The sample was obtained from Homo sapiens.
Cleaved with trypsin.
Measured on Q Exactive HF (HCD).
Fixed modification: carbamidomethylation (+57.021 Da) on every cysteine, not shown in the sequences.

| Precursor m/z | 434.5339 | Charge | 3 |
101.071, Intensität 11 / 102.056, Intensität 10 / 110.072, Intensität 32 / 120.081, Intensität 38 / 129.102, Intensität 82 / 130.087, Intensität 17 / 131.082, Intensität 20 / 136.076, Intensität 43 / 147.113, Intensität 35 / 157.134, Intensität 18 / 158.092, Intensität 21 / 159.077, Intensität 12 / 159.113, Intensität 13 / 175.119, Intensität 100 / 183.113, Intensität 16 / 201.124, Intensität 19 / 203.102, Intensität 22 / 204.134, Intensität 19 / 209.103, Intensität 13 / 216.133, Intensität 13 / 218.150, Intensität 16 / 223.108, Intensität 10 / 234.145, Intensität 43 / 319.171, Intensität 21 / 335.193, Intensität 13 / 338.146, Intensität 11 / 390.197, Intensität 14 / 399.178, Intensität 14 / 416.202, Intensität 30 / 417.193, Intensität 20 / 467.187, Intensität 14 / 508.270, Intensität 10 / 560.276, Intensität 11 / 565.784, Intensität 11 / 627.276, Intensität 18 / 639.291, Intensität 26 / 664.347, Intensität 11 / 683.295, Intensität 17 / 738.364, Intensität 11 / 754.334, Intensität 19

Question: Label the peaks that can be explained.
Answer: 175.119 y(1) +R; 560.276 y(4) +QQE; 209.103 b(2) +AH; 338.146 b(3) +E; 467.187 b(4) +E; 158.092 y(1)-NH3; 101.071 immonium Q; 102.056 immonium E; 110.072 immonium H; 120.081 immonium F

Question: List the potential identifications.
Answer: {"AHEEFQQQER": 0.99}